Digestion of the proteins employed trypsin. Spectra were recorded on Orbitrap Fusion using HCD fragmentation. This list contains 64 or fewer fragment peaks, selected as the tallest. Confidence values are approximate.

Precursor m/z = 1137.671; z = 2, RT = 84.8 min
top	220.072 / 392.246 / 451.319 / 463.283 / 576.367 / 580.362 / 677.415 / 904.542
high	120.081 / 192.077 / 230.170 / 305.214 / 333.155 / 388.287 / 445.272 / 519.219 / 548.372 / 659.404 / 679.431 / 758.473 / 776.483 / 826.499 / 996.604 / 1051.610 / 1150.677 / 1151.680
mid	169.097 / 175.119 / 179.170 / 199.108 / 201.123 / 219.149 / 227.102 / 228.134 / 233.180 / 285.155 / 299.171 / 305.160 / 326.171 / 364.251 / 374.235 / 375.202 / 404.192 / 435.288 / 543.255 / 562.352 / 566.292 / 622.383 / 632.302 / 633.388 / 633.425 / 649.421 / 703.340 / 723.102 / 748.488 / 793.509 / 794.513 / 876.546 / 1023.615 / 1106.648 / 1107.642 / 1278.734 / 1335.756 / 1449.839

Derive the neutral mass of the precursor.
2273.327 Da, which is the difference m/z − 1.00728 multiplied by 2.

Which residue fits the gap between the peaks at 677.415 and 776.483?
The step is 99.068; valine (V) has residue mass 99.068 and matches it.

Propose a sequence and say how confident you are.
[+304.2071]-SALTVQFVQGIFVEK[+304.2071]
Reliability: 99%

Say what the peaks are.
451.319 (y1), 463.283 (b2), 576.367 (b3), 677.415 (b4), 392.246 (b1), 580.362 (y2), 904.542 (b6), 659.404 (b4-H2O), 776.483 (b5), 758.473 (b5-H2O), 305.214 (tag ion), 679.431 (y3), 826.499 (y4), 1051.610 (b7), 548.372 (a3), 996.604 (y6), 120.081 (imm F), 1151.680 (b8 13C), 1150.677 (b8), 445.272 (b2-H2O), 435.288 (a2), 562.352 (y2-H2O), 364.251 (a1), 1023.615 (a7), 748.488 (a5), 649.421 (a4), 1107.642 (y7-NH3), 228.134 (internal-VQ), 876.546 (a6), 299.171 (internal-QGI), 1106.648 (y7-H2O), 1278.734 (b9), 375.202 (internal-VQF), 1335.756 (b10), 285.155 (internal-VQG), 201.123 (internal-TV)

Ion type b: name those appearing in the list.
b1, b2, b3, b4, b5, b6, b7, b8, b9 and b10.

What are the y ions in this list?
y1, y2, y3, y4 and y6.

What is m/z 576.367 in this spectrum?
The peak at m/z 576.367 is the ion b3, which here means the first 3 residues (SAL), charge 1+.

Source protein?
Ras-related protein Rap-1A (Rap1a, P62836), residues 17 to 31 (other genes whose proteins hold it: 4).